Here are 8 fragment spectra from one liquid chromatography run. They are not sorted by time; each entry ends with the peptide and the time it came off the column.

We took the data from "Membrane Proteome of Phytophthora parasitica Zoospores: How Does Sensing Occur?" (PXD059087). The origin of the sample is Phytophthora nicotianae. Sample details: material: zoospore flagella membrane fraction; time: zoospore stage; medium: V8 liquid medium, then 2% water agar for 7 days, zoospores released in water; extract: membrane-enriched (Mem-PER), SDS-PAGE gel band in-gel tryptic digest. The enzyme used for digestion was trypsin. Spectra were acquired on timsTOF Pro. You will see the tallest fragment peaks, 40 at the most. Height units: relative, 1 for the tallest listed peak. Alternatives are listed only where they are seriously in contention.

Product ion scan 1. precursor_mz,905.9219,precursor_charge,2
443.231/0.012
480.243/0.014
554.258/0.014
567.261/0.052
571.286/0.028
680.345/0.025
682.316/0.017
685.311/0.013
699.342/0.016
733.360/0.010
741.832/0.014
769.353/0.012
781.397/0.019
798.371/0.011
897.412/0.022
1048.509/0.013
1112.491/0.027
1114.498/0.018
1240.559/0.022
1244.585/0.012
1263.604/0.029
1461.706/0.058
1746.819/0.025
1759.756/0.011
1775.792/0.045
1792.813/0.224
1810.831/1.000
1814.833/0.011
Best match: QSLNQQSDETLSWM(+15.99)K
Match confidence: 0.99
Marked peaks:
567.261,y_4
680.345,y_5
781.397,y_6
1112.491,y_9
1240.559,y_10
741.832,y_12++
798.371,y_13++
443.231,b_4
571.286,b_5
699.342,b_6
1244.585,b_11
554.258,b_5-NH3
682.316,b_6-NH3
769.353,b_7-NH3
897.412,p-NH3++
1810.831,p
RT: 21.0 min

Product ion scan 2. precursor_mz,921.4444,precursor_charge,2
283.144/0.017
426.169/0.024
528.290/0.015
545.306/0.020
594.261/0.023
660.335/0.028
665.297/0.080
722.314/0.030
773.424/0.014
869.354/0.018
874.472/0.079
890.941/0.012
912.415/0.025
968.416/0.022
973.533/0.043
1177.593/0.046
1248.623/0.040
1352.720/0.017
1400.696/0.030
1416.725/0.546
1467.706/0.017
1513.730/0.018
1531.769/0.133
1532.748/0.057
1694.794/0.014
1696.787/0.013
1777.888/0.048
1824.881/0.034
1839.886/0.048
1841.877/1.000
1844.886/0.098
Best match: FYDPAAGM(+15.99)VTLDGNNLK
Match confidence: 0.99
Marked peaks:
545.306,y_5
660.335,y_6
773.424,y_7
874.472,y_8
973.533,y_9
1177.593,y_11
1248.623,y_12
1416.725,y_14
1531.769,y_15
1694.794,y_16
426.169,b_3
594.261,b_5
665.297,b_6
722.314,b_7
869.354,b_8
968.416,b_9
528.290,y_5-NH3
1352.720,y_14-CH4SO
1513.730,y_15-H2O
283.144,a_2
1841.877,p
RT: 29.4 min

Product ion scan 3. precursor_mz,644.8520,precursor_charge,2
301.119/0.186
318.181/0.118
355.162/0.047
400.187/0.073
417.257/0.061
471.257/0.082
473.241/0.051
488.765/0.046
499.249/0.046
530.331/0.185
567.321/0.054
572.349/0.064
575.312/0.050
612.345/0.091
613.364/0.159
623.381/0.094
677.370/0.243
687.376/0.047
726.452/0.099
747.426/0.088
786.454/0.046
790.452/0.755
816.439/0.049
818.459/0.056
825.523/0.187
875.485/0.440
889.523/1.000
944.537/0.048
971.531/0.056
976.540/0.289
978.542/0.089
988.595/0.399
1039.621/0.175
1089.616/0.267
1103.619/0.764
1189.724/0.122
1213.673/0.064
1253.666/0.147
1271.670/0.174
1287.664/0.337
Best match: GQDVVIM(+15.99)LVGNK
Match confidence: 0.99
Marked peaks:
318.181,y_3
417.257,y_4
530.331,y_5
677.370,y_6
790.452,y_7
889.523,y_8
988.595,y_9
1103.619,y_10
301.119,b_3
400.187,b_4
499.249,b_5
612.345,b_6
971.531,b_9
726.452,y_7-CH4SO
825.523,y_8-CH4SO
1039.621,y_10-CH4SO
1213.673,y_11-H2O
471.257,a_5
Likely co-fragmented peptide: VVITGAADLSTIK (2+), giving y_7 747.426, y_9 875.485, y_10 976.540, y_11 1089.616
RT: 27.6 min

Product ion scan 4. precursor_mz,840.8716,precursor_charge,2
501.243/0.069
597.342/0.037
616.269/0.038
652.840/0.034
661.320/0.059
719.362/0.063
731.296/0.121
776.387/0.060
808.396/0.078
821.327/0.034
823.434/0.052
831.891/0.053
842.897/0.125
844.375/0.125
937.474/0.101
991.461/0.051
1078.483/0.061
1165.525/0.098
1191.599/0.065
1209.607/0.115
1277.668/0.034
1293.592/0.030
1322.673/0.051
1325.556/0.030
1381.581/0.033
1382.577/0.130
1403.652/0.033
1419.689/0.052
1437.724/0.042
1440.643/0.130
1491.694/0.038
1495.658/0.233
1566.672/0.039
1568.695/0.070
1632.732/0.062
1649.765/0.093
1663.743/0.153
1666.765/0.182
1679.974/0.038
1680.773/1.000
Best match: NAIGC(+57.02)SSFIDDPNDR
Match confidence: 0.99
Marked peaks:
501.243,y_4
616.269,y_5
731.296,y_6
844.375,y_7
991.461,y_8
1078.483,y_9
1165.525,y_10
1325.556,y_11
1382.577,y_12
1495.658,y_13
1566.672,y_14
RT: 23.1 min

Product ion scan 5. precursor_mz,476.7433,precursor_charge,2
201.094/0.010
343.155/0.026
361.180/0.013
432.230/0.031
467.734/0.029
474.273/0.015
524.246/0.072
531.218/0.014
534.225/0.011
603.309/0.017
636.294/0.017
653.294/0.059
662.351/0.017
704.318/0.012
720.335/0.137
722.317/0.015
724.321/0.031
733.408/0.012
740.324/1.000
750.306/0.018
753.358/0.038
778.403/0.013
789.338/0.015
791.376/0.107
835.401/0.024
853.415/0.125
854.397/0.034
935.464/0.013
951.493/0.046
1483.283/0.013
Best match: VISEYADR
Match confidence: 0.99
Marked peaks:
361.180,y_3
524.246,y_4
653.294,y_5
740.324,y_6
853.415,y_7
722.317,y_6-H2O
835.401,y_7-H2O
467.734,p-H2O++
RT: 9.3 min

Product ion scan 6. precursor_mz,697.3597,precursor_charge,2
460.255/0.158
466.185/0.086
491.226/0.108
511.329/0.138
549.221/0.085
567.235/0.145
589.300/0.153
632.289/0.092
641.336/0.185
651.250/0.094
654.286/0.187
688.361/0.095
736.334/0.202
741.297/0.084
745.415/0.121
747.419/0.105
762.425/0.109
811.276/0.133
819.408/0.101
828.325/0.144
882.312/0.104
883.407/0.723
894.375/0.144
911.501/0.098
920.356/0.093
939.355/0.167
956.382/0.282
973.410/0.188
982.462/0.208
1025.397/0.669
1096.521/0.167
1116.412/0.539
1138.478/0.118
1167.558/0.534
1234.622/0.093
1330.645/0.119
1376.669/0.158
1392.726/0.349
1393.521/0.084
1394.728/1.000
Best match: LLANVFM(+15.99)EPSTR
Match confidence: 0.99
Marked peaks:
460.255,y_4
589.300,y_5
736.334,y_6
883.407,y_7
1096.521,y_9
1167.558,y_10
511.329,b_5
819.408,y_7-CH4SO
688.361,p-H2O++
RT: 28.7 min

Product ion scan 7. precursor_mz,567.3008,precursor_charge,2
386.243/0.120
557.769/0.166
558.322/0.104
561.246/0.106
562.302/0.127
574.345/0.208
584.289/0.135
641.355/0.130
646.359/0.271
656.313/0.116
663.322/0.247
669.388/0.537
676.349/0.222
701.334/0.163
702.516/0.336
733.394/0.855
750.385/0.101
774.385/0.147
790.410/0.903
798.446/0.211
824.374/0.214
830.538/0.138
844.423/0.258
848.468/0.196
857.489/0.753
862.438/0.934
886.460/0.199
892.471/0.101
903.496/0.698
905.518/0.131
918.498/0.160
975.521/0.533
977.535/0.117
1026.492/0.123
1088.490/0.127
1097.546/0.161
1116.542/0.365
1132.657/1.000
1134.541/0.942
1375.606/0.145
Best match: ASLESM(+15.99)LAAPK
Match confidence: 0.99
Marked peaks:
386.243,y_4
646.359,y_6
733.394,y_7
862.438,y_8
975.521,y_9
844.423,y_8-H2O
RT: 18.0 min

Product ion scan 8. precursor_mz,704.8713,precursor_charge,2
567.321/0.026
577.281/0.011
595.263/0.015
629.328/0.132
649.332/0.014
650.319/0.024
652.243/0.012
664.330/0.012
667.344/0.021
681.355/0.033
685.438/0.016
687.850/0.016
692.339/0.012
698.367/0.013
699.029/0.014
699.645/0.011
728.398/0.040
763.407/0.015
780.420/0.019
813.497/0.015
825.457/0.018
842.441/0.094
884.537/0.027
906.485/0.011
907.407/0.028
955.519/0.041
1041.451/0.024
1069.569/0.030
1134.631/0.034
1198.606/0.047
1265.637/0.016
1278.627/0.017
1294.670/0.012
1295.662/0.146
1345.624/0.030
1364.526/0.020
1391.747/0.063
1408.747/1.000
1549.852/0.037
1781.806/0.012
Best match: LPENLNVPELDR
Match confidence: 0.90
Marked peaks:
629.328,y_5
728.398,y_6
842.441,y_7
955.519,y_8
1069.569,y_9
1198.606,y_10
1295.662,y_11
567.321,b_5
681.355,b_6
780.420,b_7
1278.627,y_11-NH3
664.330,b_6-NH3
763.407,b_7-NH3
1408.747,p
667.344,internal PENLNV
Likely co-fragmented peptide: IC(+57.02)SYAQGLNLIR (2+), giving y_6 685.438, y_7 813.497, y_8 884.537, y_10 1134.631, y_11 1294.670
RT: 29.6 min